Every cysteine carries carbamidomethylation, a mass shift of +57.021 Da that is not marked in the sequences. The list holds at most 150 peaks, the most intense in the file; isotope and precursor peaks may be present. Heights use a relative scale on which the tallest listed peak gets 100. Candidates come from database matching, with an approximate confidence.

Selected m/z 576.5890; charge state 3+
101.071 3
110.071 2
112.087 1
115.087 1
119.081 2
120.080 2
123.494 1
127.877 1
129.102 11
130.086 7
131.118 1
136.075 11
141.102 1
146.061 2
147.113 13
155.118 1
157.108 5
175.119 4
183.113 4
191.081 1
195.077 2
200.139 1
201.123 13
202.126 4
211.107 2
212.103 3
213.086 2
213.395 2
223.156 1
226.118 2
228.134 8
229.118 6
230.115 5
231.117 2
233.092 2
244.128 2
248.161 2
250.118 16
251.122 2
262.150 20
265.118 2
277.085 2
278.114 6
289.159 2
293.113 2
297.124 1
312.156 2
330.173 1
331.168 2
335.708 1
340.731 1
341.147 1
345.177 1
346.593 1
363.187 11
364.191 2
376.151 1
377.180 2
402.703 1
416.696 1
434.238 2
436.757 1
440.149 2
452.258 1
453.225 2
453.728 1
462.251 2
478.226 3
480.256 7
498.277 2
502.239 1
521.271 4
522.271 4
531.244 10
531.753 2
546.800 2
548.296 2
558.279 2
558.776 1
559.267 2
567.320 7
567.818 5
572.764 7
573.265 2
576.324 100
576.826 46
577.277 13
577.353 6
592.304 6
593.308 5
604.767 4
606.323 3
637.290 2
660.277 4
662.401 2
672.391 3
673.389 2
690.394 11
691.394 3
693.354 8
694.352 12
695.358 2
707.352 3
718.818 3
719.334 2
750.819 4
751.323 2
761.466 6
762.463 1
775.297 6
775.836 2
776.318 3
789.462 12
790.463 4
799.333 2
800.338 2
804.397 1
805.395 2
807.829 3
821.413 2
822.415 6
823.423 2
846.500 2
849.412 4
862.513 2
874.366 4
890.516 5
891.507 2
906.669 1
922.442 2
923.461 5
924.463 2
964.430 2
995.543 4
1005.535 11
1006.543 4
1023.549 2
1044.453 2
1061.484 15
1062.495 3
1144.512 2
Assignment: INYEM(ox)PDQDKTDSR (99%)
Precursor mass error: -1.0 ppm
Intensity explained: 21%
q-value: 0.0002
Species: Mus musculus
Residues whose order the peaks leave open: Y3-E4, Q8-D9
Identified fragments: 101.071 imm(Q); 112.087 imm(R-NH3); 136.075 imm(Y); 157.108 y(1)-H2O; 175.119 y(1); 200.139 a(2); 211.107 b(2)-NH3; 228.134 b(2); 262.150 y(2); 341.147 int PDQ; 345.177 int DKT; 377.180 y(3); 416.696 y(7)-NH3++; 440.149 int YEM(ox); 478.226 y(4); 502.239 b(4)-H2O; 531.244 y(9)++; 572.764 y(10)-CH4SO++; 573.265 y(10)-CH4SO++ isotope; 604.767 y(10)++; 606.323 y(5); 660.277 y(11)-H2O++; 718.818 y(12)-CH4SO++; 750.819 y(12)++; 751.323 y(12)++ isotope; 775.836 y(13)-CH4SO++; 799.333 y(13)-NH3++; 807.829 y(13)++; 849.412 y(7); 964.430 y(8); 1044.453 y(9)-NH3; 1061.484 y(9); 1062.495 y(9) isotope
Likely also present: RPPEPLVTDK, charge 2, m/z 576.32; its peaks: 147.113 y(1); 363.187 y(3); 480.256 b(4); 672.391 y(6); 690.394 b(6); 789.462 b(7); 995.543 y(9); 1005.535 b(9)

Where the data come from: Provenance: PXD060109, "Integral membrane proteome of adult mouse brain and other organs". Sample organism: Mus musculus. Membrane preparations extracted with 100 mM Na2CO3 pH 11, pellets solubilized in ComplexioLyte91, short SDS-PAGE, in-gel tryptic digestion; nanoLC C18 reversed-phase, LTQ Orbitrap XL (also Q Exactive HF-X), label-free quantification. Experimental condition: genotype: wild type; material: intestine; extract: integral membrane fraction (carbonate-extracted); time: adult. Digestion: trypsin.